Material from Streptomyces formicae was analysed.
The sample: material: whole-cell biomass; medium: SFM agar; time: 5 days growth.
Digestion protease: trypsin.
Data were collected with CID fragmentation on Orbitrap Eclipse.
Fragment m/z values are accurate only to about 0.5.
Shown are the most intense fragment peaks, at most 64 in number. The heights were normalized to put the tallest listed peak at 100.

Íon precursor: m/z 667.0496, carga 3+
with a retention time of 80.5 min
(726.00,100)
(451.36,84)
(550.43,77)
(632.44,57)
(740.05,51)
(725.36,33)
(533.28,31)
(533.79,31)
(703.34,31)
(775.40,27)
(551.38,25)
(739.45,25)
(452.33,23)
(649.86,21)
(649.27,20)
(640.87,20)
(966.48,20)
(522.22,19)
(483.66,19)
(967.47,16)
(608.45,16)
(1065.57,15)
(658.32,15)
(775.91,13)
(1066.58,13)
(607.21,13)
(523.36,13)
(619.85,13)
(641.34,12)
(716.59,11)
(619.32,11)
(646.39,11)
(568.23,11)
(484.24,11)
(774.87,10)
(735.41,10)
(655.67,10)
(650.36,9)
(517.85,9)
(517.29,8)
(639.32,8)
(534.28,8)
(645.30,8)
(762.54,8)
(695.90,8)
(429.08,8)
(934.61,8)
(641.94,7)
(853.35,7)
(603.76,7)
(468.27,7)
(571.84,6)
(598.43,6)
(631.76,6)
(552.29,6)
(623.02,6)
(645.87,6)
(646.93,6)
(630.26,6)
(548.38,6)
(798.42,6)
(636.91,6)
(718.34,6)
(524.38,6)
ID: (+304.21)-FNDGDIVDGVIVK(+304.21)
Certainty: confident
Runners-up: none close
Formula: C78[13C]14H149N17[15N]4O27
Mass error: -0.7 ppm
Share of listed intensity explained: 34%
Measured neutral mass: 1998.127 Da
Order not shown by the fragments: F1-D5, D8-G9, V10-I11
Assignments: 451.36 = y1+, 484.24 = b6++, 517.29 = y7++, 533.28 = b7++, 548.38 = b2-H2O+, 550.43 = y2+, 551.38 = y2+ isotope, 619.32 = b9++, 716.59 = b11-H2O++, 725.36 = b11++, 762.54 = y4+, 775.40 = b12++, 853.35 = b5+, 934.61 = y6+, 966.48 = b6+, 1065.57 = b7+